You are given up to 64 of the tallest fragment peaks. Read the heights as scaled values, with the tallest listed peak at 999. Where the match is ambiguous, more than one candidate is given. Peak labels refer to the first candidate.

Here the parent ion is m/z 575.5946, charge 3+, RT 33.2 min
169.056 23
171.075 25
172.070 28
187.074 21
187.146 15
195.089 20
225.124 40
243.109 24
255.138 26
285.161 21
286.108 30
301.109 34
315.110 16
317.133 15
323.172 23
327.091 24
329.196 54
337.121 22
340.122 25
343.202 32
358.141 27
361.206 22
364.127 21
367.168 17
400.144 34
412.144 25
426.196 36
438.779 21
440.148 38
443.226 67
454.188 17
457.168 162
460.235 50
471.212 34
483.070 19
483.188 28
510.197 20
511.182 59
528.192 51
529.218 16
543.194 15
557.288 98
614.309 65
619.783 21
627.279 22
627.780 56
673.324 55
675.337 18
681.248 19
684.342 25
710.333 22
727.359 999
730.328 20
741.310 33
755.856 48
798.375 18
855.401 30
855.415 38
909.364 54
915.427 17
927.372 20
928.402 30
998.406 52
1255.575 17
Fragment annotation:
329.196,y3 +GPR
460.235,y4 +M
557.288,y5 +P
614.309,y6 +G
727.359,y7 +P(ox)
855.415,y9 +GA
627.780,y13++
187.074,b2 +GE
301.109,b3 +N
358.141,b4 +G
471.212,b5 +L
927.372,b10
998.406,b11 +A
710.333,y7-NH3
340.122,b4-H2O
454.188,b5-NH3
909.364,b10-H2O
443.226,a5
171.075,internal P(ox)G
243.109,internal NGA
400.144,internal P(ox)GDN
457.168,internal P(ox)GDNG
Potential peptides: {"GENGLP(ox)GDNGAP(ox)GPMGPR": 0.70, "other": 0.30}
Observed mass: 1723.762 Da

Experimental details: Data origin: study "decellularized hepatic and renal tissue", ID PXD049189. The analysed material came from Mus musculus. The study characterizes the matrisome of mouse liver and kidney extracellular matrix scaffolds produced by a perfusion-based whole organ decellularization protocol. Decellularized liver scaffolds (ten, with technical replicates for five) and decellularized kidney pairs (three) were analysed by label-free shotgun proteomics to compare tissue-specific matrisome composition. Protein cleavage by trypsin. Data were collected on impact II.